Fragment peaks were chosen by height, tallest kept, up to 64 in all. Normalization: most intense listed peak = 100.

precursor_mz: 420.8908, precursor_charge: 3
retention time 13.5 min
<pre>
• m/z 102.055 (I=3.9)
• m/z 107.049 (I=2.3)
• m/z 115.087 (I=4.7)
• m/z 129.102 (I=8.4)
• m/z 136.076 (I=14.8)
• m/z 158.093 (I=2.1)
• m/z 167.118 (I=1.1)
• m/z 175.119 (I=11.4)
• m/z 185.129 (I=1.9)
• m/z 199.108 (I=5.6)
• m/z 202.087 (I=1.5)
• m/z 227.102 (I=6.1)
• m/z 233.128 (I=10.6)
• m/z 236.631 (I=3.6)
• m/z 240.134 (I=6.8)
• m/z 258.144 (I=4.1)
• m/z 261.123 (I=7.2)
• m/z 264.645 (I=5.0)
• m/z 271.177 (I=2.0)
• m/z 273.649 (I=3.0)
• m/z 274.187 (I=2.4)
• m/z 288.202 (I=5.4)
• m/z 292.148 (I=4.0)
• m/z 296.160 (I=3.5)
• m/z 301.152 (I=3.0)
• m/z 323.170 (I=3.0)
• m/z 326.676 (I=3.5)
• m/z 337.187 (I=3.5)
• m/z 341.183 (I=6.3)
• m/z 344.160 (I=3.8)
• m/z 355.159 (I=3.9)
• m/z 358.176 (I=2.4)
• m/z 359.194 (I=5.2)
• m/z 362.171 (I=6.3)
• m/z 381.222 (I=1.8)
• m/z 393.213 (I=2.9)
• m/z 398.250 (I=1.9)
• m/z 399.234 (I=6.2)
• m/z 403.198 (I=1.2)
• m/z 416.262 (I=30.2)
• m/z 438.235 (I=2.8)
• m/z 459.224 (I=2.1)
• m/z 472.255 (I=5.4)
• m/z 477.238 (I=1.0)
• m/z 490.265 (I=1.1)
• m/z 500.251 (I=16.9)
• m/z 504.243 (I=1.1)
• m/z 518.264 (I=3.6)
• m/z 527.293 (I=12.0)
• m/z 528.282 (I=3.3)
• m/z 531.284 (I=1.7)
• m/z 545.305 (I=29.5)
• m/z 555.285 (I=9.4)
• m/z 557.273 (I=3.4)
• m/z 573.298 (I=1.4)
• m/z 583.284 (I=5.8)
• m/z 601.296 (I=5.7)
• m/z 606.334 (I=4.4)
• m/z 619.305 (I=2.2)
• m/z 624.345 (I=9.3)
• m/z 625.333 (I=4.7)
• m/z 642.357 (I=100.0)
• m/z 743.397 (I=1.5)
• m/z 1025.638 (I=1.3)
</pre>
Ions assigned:
102.06 → a1
136.08 → Imm-Y
158.09 → y1-NH3
175.12 → y1
199.11 → internal-TP
227.10 → internal-PE
233.13 → internal-PY-CO
240.13 → b2-H2O
258.14 → b2
261.12 → internal-PY
264.65 → y4-NH3++
271.18 → y2-NH3
288.20 → y2
301.15 → b5-H2O++
337.19 → b3-H2O
344.16 → internal-PYT-H2O
355.16 → internal-PEQ
362.17 → internal-PYT
398.25 → y3-H2O
399.23 → y3-NH3
416.26 → y3
459.22 → internal-PYTP
490.27 → a4
500.25 → b4-H2O
518.26 → b4
527.29 → y4-H2O
528.28 → y4-NH3
545.31 → y4
601.30 → b5-H2O
619.31 → b5
624.35 → y5-H2O
625.33 → y5-NH3
642.36 → y5
743.40 → y6
Top hit: EKPYTPEQIR 0.99
Molecular formula: C56H89N15O18; Mass error: -0.3 ppm; Bonds covered: 7 of 9; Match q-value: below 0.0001; Protein match: cysteine--tRNA ligase (SMACR_03362, A0A8S8ZV43); Protein positions: 142-151; Species: Sordaria macrospora; Order not shown by the fragments: E1-K2, P3-Y4

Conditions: Organism of origin: Sordaria macrospora. Recorded for this sample: strain: R19027 (wild type); genotype: wild type; genome: PRJNA391581; material: mycelium; time: 7 days; medium: BMM liquid medium; method: trypsin digestion, pH 8. Cleaved with trypsin.